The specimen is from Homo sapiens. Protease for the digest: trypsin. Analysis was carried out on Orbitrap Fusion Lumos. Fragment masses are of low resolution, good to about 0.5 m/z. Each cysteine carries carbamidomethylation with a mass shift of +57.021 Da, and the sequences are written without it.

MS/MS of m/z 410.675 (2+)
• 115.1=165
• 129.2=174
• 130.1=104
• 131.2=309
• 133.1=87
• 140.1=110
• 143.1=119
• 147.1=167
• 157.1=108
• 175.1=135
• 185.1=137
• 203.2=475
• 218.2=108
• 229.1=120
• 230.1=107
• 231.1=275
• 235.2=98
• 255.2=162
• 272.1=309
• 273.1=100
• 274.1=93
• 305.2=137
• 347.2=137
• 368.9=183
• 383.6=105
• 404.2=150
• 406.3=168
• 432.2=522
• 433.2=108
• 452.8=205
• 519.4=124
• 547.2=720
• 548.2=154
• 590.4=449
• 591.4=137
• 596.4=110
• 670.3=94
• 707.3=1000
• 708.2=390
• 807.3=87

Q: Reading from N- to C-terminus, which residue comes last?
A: R, that is, arginine.

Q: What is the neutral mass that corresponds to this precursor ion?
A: From (m/z − 1.00728) × 2 we get 819.335 Da.

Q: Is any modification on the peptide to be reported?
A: No modification to report.

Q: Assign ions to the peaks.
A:
| m/z | ion |
|---|---|
| 157.1 | y1-18 |
| 175.1 | y1 |
| 203.2 | a2 |
| 231.1 | b2 |
| 547.2 | b5 |
| 548.2 | b5 iso1 |
| 590.4 | y5 |
| 591.4 | y5 iso1 |

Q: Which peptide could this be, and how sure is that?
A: DDSDNVR - 95%

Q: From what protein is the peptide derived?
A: OTU domain-containing protein 7B (OTUD7B, Q6GQQ9), residues 404 to 410.